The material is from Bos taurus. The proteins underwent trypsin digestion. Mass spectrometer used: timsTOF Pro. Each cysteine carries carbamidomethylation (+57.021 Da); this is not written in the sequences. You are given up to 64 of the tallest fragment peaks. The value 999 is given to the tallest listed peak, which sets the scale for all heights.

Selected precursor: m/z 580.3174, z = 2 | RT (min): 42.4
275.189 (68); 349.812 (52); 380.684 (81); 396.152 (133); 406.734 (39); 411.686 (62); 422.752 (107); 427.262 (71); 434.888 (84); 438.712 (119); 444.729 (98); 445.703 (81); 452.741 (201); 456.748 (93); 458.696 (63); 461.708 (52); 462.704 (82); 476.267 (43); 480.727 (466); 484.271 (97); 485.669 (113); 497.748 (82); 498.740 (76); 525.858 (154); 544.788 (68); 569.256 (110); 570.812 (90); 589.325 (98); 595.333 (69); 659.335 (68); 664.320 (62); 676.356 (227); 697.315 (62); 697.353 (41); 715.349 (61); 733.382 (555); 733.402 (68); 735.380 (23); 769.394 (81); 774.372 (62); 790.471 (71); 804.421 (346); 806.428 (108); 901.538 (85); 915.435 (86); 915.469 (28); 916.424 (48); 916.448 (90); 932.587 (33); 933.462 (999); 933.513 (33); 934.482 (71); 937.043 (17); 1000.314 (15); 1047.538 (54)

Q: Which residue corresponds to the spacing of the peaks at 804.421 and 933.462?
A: The gap comes to 129.041. The residue that fits is glutamate (E), residue mass 129.043.

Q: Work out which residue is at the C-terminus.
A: Arginine [R].

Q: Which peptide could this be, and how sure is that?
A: {"LLEAGSSLDVR": "99%"}

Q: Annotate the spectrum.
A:
b4 427.262
b5 484.271
y5 589.325
y6-17 659.335
y6 676.356
y7 733.382
y8 804.421
y9-18 915.469
y9-17 916.448
y9 933.462

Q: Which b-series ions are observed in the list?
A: b4 and b5.